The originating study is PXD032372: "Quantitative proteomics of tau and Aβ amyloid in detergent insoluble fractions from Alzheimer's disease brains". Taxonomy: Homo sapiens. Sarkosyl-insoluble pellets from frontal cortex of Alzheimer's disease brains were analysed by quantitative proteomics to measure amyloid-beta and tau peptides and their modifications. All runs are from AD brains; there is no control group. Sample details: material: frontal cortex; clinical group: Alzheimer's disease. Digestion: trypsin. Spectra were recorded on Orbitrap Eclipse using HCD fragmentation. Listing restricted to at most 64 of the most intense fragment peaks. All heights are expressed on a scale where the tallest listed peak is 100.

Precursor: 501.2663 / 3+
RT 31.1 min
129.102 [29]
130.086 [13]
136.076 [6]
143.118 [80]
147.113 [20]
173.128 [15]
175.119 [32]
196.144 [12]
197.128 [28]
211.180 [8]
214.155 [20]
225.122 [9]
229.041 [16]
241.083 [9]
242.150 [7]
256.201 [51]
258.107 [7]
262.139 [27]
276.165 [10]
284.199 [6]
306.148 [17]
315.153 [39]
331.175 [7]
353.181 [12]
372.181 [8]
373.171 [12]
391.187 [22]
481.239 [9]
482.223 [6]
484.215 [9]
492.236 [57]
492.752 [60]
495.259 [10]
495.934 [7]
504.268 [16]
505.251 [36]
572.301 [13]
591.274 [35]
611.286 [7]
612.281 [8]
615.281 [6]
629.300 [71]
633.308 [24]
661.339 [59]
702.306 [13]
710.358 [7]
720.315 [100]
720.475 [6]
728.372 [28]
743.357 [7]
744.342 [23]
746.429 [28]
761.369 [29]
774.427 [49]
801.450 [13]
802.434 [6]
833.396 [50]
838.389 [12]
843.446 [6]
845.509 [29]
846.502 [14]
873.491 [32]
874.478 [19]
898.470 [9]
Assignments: y1 175.119 | y3 391.187 | y4 492.236 | y5 629.300 | y5²⁺ 315.153 | y6 728.372 | y8 898.470 | b4 505.251 | b6 661.339 | b6²⁺ 331.175 | b7 774.427 | b8 873.491 | y5-H2O 611.286 | y5-NH3 612.281 | y5-H2O²⁺ 306.148 | y6-H2O 710.358 | a7 746.429 | precursor-H2O³⁺ 495.259
What it could be:
* RFSNVGLVHTSER: 0.99
Mods: none
Theoretical neutral mass: 1500.7797 Da
Bond coverage: 8 of 12
Taxon: Homo sapiens
Measured neutral mass: 1500.777 Da
Order taken from the database: R1-N4, S11-E12